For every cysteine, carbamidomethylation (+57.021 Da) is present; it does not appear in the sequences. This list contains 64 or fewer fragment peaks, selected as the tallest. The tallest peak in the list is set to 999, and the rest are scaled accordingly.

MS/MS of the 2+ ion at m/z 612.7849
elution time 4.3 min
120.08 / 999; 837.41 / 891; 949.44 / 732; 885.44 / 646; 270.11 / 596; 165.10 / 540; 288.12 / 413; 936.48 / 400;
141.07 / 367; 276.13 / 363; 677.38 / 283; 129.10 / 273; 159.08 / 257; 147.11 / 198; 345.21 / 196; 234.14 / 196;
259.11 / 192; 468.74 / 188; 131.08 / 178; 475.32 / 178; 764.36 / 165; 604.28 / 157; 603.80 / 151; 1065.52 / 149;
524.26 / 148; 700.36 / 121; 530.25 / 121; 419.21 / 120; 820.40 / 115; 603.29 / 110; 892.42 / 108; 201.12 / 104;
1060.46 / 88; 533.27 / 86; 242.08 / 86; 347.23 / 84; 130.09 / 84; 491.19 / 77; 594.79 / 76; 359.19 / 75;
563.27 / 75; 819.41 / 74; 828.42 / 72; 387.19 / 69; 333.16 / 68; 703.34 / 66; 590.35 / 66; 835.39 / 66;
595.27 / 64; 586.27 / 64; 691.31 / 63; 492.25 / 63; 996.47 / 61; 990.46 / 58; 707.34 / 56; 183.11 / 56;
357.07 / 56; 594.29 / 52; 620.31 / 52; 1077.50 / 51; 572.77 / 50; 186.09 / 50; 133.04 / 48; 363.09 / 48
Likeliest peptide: FQGGAGSQM[+15.9949]PTK - firm, 99%
Modifications: oxidation on M9 | Formula: C51H81N15O18S | Calculated mass: 1223.5605 Da | Intensity explained: 41% | Order not shown by the fragments: P10-T11
Peak identities: 147.11 y1, 345.21 y3, 492.25 y4, 620.31 y5, 707.34 y6, 764.36 y7, 835.39 y8, 892.42 y9, 949.44 y10, 1077.50 y11, 276.13 b2, 333.16 b3, 129.10 y1-H2O, 130.09 y1-NH3, 700.36 y7-CH4SO, 828.42 y9-CH4SO, 885.44 y10-CH4SO, 530.25 y11-H2O++, 259.11 b2-NH3, 604.28 precursor-NH3++, 120.08 imm F

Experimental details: The sample was digested using trypsin. Fragmentation | HCD.